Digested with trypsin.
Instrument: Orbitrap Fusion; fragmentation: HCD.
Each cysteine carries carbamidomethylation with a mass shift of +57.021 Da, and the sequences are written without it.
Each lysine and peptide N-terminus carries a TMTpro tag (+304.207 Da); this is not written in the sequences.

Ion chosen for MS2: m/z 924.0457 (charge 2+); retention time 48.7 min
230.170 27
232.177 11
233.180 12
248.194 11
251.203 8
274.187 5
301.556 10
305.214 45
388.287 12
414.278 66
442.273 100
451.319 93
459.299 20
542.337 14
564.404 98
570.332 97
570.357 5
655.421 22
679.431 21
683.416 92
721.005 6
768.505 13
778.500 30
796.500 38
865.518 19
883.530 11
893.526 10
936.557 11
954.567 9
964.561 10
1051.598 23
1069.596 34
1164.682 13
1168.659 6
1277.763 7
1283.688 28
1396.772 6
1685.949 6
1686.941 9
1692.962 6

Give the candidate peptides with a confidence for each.
HQLEDVTGVLK (very likely)

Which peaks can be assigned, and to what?
451.319 y1, 564.404 y2, 1164.682 y8, 1277.763 y9, 442.273 b1, 570.332 b2, 683.416 b3, 1283.688 b9, 1396.772 b10, 414.278 a1, 542.337 a2, 655.421 a3, 305.214 intact tag

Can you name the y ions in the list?
y1, y2, y8 and y9.

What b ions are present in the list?
b1, b2, b3, b9 and b10.